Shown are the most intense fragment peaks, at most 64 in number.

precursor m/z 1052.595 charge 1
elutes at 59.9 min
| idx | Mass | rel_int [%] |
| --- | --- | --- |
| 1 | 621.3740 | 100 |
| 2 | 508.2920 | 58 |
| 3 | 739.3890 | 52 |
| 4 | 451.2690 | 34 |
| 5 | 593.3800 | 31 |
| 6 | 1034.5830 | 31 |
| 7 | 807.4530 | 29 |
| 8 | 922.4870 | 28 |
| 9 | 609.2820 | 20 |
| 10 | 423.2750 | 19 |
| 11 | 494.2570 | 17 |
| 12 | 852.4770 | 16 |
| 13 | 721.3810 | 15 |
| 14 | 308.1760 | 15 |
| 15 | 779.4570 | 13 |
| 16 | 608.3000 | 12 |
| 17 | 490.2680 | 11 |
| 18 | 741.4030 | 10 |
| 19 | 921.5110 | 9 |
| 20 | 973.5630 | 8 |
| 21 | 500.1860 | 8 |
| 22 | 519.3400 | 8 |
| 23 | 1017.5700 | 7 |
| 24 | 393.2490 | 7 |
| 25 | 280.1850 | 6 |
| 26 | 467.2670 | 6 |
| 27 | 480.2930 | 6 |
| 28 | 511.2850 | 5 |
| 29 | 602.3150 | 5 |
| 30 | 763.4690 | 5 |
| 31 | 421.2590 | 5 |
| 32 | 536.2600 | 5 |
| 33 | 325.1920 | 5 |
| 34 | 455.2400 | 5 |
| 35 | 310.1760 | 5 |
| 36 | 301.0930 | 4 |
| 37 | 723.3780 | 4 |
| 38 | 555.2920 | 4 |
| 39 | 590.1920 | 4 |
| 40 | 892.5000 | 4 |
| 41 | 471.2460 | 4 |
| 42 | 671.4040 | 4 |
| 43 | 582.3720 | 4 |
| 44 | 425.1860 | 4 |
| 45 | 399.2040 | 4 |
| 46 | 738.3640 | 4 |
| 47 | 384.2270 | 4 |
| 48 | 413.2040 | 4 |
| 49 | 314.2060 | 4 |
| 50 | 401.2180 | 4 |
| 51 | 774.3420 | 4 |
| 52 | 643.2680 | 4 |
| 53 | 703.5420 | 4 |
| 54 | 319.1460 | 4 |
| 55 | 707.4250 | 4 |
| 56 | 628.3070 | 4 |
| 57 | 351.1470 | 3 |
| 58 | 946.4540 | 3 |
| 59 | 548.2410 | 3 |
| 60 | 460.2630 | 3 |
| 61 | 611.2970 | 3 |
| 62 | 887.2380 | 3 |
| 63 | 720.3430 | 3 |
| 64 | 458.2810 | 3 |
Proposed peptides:
- SLIHGLWNL | 99%
PTMs: none
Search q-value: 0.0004
Precursor neutral mass: 1051.588 Da
Stretches of unproven order: S1-L2
What each peak is: y6 at 739.3890 | y7 at 852.4770 | b3 at 314.2060 | b4 at 451.2690 | b5 at 508.2920 | b6 at 621.3740 | b7 at 807.4530 | b8 at 921.5110 | a4 at 423.2750 | a5 at 480.2930 | a6 at 593.3800 | a7 at 779.4570 | precursor-H2O at 1034.5830 | internal IHG at 308.1760 | internal LIHG at 421.2590 | internal HGLW at 494.2570

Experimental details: The sample originates from Homo sapiens. The sample: material: pancreatic islets; clinical group: non-diabetic donor; treatment: none (untreated); extract: HLA class I-bound peptides (W6/32 immunoprecipitation). No protease was used to prepare these peptides. For these measurements the instrument was timsTOF SCP.